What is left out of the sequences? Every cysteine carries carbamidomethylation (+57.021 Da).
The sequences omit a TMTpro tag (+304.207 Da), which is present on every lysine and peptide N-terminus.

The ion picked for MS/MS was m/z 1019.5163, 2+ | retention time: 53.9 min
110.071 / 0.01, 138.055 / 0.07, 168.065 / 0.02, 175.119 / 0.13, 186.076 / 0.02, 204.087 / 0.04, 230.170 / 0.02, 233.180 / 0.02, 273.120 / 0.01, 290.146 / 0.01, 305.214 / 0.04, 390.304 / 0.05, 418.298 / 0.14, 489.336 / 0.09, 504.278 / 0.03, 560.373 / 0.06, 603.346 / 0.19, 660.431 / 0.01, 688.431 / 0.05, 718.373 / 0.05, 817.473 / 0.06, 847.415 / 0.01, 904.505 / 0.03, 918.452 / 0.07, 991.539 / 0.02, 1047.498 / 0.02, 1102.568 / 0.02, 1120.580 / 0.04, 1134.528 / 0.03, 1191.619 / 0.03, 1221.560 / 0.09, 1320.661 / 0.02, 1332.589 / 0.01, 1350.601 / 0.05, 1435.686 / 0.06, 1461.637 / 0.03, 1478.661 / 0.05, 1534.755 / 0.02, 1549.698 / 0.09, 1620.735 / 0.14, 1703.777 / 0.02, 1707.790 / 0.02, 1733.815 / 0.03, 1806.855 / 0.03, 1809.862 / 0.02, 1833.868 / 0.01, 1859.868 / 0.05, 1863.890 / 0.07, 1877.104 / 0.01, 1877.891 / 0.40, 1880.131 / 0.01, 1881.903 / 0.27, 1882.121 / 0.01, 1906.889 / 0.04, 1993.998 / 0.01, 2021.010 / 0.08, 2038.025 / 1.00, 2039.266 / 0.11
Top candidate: LAAQESSEAEDVTIDR, confident
Mods: only the fixed ones
Calculated monoisotopic mass: 2037.0187 Da
Intensity explained: 66%
Taxon: Rattus norvegicus
Measured neutral mass: 2037.018 Da
Interpreted peaks: y1 175.119, y2-NH3 273.120, y2 290.146, whole tag 305.214, a1 390.304, b1 418.298, b2 489.336, y4 504.278, b3 560.373, y5 603.346, b4 688.431, y6 718.373, b5 817.473, y7 847.415, b6 904.505, y8 918.452, b7 991.539, y9 1047.498, b8-H2O 1102.568, b8 1120.580, y10 1134.528, b9 1191.619, y11 1221.560, b10 1320.661, y12-H2O 1332.589, y12 1350.601, b11 1435.686, y13-NH3 1461.637, y13 1478.661, b12 1534.755, y14 1549.698, y15 1620.735, prec 2038.025

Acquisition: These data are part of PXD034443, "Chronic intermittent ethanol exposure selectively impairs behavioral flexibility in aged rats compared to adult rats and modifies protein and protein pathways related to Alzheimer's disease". Sample: Rattus norvegicus. Sample details: material: hippocampus; time: aged (70 weeks old at start); tmt mix: ethanol gavage and water gavage rats; fraction: 8. Proteins were cut into peptides with trypsin. Spectrometer: Q Exactive HF.